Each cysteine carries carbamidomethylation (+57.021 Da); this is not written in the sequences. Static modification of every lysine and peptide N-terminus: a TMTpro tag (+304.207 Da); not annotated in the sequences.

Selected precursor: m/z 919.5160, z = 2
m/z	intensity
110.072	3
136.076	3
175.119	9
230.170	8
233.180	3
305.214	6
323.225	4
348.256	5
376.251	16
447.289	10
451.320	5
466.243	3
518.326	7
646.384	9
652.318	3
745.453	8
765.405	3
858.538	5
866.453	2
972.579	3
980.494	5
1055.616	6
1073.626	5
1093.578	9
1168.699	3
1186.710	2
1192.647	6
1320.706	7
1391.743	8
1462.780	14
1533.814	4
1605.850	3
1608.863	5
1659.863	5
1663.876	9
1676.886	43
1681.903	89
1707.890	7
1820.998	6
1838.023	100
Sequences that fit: {"AAAQVLNTLWQYR": "99%"}
Mods: only the fixed ones
Calculated monoisotopic mass: 1837.0171 Da
Mass error: +0.2 ppm
Explained intensity: 57%
From protein: Plakophilin-4 isoform X1 (PKP4, A0A9F2R806)
Location: 805-817
Species: Python bivittatus
Measured neutral mass: 1837.017 Da
Order not shown by the fragments: Q11-Y12
Ions assigned:
| m/z | ion |
|---|---|
| 175.119 | y1 |
| 466.243 | y3 |
| 652.318 | y4 |
| 765.405 | y5 |
| 866.453 | y6 |
| 980.494 | y7 |
| 1093.578 | y8 |
| 1192.647 | y9 |
| 1320.706 | y10 |
| 1391.743 | y11 |
| 1462.780 | y12 |
| 376.251 | b1 |
| 447.289 | b2 |
| 518.326 | b3 |
| 646.384 | b4 |
| 745.453 | b5 |
| 858.538 | b6 |
| 972.579 | b7 |
| 1073.626 | b8 |
| 1186.710 | b9 |
| 1055.616 | b8-H2O |
| 1168.699 | b9-H2O |
| 348.256 | a1 |
| 1838.023 | p |
| 136.076 | Y immonium |
| 305.214 | cleaved tag |

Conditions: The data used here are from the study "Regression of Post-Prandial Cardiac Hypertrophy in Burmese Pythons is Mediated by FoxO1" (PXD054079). Taxonomy: Python bivittatus. Conditions of this sample: material: heart ventricle tissue; mixed: pooled feeding timepoints (TMT multiplex). Protein cleavage by trypsin. The data come from Q Exactive HF-X. Fragments with a clear isotope pattern were recalculated as singly charged ions.